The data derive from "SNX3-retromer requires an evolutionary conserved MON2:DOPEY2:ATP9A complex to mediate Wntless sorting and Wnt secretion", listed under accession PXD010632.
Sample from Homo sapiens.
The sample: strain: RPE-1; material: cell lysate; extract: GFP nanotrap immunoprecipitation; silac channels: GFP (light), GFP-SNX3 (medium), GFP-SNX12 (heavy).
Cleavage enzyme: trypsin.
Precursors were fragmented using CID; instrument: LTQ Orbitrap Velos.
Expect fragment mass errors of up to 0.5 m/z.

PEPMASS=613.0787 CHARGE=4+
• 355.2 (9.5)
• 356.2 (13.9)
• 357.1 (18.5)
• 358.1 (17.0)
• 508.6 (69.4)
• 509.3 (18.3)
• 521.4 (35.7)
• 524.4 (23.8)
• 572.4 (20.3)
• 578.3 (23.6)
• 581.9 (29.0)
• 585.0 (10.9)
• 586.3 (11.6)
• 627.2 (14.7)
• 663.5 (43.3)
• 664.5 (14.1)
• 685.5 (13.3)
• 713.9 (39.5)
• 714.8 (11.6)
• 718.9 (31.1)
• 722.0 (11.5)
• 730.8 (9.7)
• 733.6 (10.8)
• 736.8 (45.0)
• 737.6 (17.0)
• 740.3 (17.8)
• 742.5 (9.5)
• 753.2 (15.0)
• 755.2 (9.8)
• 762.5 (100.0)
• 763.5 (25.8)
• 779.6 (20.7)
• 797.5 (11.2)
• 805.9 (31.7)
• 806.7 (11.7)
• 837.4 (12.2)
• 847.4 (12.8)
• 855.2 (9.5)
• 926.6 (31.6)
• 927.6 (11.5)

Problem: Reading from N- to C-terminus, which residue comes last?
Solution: R, arginine.

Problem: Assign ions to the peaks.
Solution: 355.2 = b3+, 508.6 = y12+++, 524.4 = y8++, 572.4 = y4+, 581.9 = y9++, 663.5 = y10++, 713.9 = y11++, 736.8 = y19+++, 762.5 = y12++, 779.6 = y20+++ or b8-H2O+, 797.5 = b8+, 847.4 = y6+, 926.6 = b9+, 927.6 = b9+ iso1

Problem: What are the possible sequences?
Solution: IKLKGTVGEPTYDAEFQHFLR (confident)